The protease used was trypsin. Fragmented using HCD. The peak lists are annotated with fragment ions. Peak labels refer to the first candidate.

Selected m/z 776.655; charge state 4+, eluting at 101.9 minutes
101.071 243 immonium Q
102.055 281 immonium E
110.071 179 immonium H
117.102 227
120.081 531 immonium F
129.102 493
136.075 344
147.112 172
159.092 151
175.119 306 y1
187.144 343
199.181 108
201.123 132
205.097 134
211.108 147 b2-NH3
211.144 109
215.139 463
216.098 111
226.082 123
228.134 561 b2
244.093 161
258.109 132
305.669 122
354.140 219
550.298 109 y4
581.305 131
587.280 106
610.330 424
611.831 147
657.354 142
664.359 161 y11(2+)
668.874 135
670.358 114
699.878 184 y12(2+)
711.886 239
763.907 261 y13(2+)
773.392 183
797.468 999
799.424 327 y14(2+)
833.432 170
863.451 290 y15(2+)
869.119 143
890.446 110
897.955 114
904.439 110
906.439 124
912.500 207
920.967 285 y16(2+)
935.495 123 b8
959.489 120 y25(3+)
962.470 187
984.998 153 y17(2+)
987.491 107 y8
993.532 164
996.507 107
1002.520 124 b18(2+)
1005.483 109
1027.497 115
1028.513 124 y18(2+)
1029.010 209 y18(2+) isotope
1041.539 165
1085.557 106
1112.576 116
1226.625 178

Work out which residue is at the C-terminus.
R, that is, arginine.

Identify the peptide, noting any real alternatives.
VQEQVHTLLSQDQAQAARLPPQDFLDR
Match probability: 0.99
Competing matches: none

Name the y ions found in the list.
y1, y4, y8, y11, y12, y13, y14, y15, y16, y17, y18 and y25.

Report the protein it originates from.
Cytoskeleton-associated protein 4 (CKAP4, Q07065), residues 506 to 532.